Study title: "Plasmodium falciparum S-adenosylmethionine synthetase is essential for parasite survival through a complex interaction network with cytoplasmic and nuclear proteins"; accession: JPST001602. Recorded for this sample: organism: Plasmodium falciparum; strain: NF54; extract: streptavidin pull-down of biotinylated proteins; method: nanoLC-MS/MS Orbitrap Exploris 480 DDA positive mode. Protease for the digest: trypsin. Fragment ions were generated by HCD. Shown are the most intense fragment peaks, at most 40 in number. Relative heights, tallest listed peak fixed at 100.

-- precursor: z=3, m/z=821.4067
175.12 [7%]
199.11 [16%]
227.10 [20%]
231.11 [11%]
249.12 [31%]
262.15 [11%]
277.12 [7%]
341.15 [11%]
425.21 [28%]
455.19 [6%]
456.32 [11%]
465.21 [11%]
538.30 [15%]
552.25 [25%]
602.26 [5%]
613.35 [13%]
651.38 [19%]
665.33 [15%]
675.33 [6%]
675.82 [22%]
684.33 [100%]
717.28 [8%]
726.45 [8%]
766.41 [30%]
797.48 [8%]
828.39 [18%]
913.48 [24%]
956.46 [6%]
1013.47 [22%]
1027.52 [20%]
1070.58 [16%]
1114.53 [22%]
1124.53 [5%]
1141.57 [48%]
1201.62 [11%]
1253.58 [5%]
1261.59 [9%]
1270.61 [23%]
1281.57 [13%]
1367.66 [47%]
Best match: KEELIIASEGMFTGQYISC[+57.0215]GTK - confident, 99%
Modifications: carbamidomethylation on C19
Monoisotopic mass: 2461.1869 Da
Mass error: +4.6 ppm
Bond coverage: 12 of 21
Observed mass: 2461.198 Da
Fragment assignments: y4 = 465.21; y5 = 552.25; b5 = 613.35; y6 = 665.33; b6 = 726.45; b7 = 797.48; y7 = 828.39; y8 = 956.46; y9 = 1013.47; b10 = 1070.58; y10 = 1114.53; b11 = 1201.62; y11 = 1261.59
Apparently also in the isolation window: EFPENNFDLIYSR, charge 2, m/z 822.39; its peaks: y1 = 175.12; y2 = 262.15; b2 = 277.12; y3 = 425.21; y4 = 538.30; y5 = 651.38; y6 = 766.41; y7 = 913.48; y8 = 1027.52; y9 = 1141.57; y10 = 1270.61; y11 = 1367.66